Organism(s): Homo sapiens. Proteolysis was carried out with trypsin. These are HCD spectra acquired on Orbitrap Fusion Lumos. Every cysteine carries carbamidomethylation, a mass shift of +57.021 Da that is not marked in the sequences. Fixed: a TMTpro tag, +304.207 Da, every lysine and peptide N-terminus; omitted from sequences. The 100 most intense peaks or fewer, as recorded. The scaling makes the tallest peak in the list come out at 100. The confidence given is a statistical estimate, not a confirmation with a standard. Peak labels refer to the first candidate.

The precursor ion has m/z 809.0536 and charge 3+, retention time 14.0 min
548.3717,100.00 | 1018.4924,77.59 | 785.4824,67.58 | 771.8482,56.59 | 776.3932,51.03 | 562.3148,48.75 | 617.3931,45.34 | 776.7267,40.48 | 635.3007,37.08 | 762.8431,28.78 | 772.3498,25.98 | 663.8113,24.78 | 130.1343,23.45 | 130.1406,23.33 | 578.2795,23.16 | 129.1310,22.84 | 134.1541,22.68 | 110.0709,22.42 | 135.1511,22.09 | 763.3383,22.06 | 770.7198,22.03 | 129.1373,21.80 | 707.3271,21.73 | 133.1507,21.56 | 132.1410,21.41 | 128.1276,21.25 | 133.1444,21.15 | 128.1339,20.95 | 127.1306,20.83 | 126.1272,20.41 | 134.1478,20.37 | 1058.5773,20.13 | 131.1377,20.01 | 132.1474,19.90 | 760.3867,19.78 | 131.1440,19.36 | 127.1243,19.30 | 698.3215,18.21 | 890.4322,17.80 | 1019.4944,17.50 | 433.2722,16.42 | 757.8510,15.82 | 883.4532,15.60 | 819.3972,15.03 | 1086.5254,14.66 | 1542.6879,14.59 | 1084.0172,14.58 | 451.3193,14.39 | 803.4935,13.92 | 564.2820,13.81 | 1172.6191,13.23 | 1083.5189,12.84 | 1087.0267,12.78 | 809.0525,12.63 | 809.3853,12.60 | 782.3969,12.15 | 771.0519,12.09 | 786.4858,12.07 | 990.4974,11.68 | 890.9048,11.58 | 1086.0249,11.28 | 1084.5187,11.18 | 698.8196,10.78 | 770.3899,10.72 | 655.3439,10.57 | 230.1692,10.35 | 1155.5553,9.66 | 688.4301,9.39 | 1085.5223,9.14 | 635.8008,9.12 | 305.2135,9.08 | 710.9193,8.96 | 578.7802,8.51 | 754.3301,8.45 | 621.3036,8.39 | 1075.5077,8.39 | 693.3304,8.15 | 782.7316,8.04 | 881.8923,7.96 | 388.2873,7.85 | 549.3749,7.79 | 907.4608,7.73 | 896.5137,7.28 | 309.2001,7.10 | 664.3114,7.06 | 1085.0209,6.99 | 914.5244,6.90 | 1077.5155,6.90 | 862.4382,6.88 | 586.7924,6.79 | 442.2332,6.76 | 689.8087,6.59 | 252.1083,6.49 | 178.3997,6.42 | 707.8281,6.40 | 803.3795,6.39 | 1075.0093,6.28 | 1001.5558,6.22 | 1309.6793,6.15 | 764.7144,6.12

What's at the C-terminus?
Lysine, symbol K.

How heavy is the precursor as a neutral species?
The calculation (m/z − 1.00728) × 3 returns 2424.139 Da.

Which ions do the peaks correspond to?
451.32 y1, 548.37 y2, 883.45 y5, 442.23 y5^2+, 433.27 b1, 562.31 b2, 819.40 b4, 890.43 b5, 1018.49 b6, 1155.56 b7, 578.28 b7^2+, 635.30 b8^2+, 663.81 b9^2+, 707.33 b10^2+, 1542.69 b11, 771.85 b11^2+, 617.39 y3-H3PO4, 309.20 y3-H3PO4^2+, 688.43 y4-H3PO4, 785.48 y5-H3PO4, 914.52 y6-H3PO4, 1001.56 y7-H3PO4, 1058.58 y8-H3PO4, 1172.62 y9-H3PO4, 1309.68 y10-H3PO4, 655.34 y10-H3PO4^2+, 698.32 b10-H2O^2+, 762.84 b11-H2O^2+, 862.44 a5, 990.50 a6, 776.39 parent-H3PO4^3+, 809.05 parent^3+, 252.11 HN internal, 110.07 immonium H, 305.21 tag ion, 126.13 reporter ion, 127.12 reporter ion, 127.13 reporter ion, 128.13 reporter ion, 128.13 reporter ion, 129.13 reporter ion, 129.14 reporter ion, 130.13 reporter ion, 130.14 reporter ion, 131.14 reporter ion, 131.14 reporter ion, 132.14 reporter ion, 132.15 reporter ion, 133.14 reporter ion, 133.15 reporter ion, 134.15 reporter ion, 134.15 reporter ion, 135.15 reporter ion, 549.37 y2 isotope, 578.78 b7^2+ isotope, 635.80 b8^2+ isotope, 664.31 b9^2+ isotope, 698.82 b10-H2O^2+ isotope, 707.83 b10^2+ isotope, 763.34 b11-H2O^2+ isotope, 772.35 b11^2+ isotope, 776.73 parent-H3PO4^3+ isotope, 786.49 y5-H3PO4 isotope, 809.39 parent^3+ isotope, 1019.49 b6 isotope

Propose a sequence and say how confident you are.
QEPCAQHNGSEPAS[+79.9663]PK (prob. 0.99)

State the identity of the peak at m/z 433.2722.
Identity of m/z 433.2722: b1 - the first residue (Q), charge 1+.